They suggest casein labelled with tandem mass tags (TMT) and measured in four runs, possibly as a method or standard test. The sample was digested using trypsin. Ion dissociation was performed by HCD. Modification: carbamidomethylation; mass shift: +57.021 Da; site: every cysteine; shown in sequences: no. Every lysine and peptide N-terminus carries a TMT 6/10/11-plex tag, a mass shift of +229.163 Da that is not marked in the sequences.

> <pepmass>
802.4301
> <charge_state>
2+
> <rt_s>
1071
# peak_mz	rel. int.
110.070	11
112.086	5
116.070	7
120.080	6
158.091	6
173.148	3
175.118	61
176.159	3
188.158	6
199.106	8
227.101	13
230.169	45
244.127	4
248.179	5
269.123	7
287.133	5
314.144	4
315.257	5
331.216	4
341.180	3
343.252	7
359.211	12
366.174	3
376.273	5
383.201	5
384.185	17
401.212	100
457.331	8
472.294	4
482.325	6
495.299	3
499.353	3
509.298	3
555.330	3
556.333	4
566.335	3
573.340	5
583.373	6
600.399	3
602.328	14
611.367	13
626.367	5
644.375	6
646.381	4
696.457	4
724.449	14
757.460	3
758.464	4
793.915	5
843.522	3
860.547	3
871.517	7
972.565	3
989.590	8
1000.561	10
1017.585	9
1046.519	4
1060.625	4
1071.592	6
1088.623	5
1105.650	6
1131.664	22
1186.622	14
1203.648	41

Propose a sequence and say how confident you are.
LRELFEADPER, 99%

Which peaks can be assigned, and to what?
imm(R-NH3) 112.09 | imm(F) 120.08 | y1-NH3 158.09 | y1 175.12 | int(PE-CO) 199.11 | int(PE) 227.10 | tag ion 230.17 | y2-NH3 287.13 | a1 315.26 | b1 343.25 | y3-H2O 383.20 | y3-NH3 384.19 | y3 401.21 | b2-NH3 482.33 | b2 499.35 | b6(2+) 509.30 | a3 600.40 | b8(2+) 602.33 | b3-NH3 611.37 | b4-NH3 724.45 | precursor-NH3(2+) 793.92 | b5-NH3 871.52 | a6 989.59 | b6-NH3 1000.56 | b6 1017.59 | a7 1060.63 | b7-NH3 1071.59 | b7 1088.62 | b8-NH3 1186.62 | b8 1203.65